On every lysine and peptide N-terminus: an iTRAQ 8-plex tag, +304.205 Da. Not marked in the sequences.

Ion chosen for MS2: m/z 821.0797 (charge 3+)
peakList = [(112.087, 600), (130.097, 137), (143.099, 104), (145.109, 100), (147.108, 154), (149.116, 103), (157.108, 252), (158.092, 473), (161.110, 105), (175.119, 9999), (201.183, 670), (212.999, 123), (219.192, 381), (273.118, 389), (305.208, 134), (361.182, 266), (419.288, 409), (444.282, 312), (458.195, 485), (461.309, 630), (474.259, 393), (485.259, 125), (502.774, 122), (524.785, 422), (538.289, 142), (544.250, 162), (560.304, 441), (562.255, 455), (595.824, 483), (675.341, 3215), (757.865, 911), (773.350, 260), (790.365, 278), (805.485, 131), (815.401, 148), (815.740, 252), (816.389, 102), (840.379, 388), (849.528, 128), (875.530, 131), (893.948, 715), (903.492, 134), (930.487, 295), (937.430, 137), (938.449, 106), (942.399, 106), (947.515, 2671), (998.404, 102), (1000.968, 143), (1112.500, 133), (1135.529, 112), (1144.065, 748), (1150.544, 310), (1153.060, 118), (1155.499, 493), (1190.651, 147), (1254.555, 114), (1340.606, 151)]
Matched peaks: -
Suggested sequence: none found

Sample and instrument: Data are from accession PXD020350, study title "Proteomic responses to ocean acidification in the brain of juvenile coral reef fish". The sample material stems from Acanthochromis polyacanthus. The sample: material: whole brain; time: juvenile, 5 weeks old; extract: protein, tryptic peptides, SCX fractionated; mixed channels: control and elevated CO2 (short-term, long-term, inter-generational) for sensitive and tolerant parental phenotypes. Digested with trypsin. The instrument in this experiment was Q Exactive HF.